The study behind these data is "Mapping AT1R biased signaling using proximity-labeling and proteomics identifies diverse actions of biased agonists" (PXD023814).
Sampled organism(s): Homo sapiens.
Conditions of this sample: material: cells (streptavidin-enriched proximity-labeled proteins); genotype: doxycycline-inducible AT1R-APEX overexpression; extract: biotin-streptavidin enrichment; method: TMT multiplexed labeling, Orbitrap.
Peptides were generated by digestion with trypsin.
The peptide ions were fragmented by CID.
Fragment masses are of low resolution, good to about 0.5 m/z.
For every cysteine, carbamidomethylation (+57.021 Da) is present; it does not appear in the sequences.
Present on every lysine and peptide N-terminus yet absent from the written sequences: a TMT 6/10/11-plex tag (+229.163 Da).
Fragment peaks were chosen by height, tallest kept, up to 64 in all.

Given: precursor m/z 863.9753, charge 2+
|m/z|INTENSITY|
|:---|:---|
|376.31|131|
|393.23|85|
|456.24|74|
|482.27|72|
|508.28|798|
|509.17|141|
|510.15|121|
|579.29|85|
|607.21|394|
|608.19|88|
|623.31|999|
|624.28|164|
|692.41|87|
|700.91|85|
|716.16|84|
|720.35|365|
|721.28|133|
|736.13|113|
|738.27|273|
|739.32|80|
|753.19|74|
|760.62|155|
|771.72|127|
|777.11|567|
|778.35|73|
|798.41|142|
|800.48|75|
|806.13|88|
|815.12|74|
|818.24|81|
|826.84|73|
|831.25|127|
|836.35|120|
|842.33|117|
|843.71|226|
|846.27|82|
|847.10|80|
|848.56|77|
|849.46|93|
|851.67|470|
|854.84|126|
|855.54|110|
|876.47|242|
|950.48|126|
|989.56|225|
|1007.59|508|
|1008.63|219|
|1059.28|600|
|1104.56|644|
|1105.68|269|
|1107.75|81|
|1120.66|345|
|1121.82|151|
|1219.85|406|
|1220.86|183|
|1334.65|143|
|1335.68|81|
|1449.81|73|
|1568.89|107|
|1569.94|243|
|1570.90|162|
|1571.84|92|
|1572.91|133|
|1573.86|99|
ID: YDVLGVIDSCK
Conf.: 0.99
Theoretical neutral mass: 1725.9377 Da
Explained intensity: 68%
Bonds covered: 9 of 10
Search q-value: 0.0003
Order not fixed by the main ion series: S9-C10
Fragment ions:
mz,ion
623.31,y3
508.28,b2
1104.56,b8
777.11,b5
1007.59,y7
851.67,y5
1219.85,y9
607.21,b3
720.35,b4
1120.66,y8
738.27,y4
1105.68,b8 M+1
876.47,b6
989.56,b7
1008.63,y7 M+1
1220.86,y9 M+1
624.28,y3 M+1
1121.82,y8 M+1
1334.65,y10
509.17,b2 M+1
721.28,b4 M+1
376.31,y1
950.48,y6
854.84,prec-H2O++
608.19,b3 M+1
692.41,a4
393.23,b1
579.29,a3
1335.68,y10 M+1
739.32,y4 M+1
848.56,a6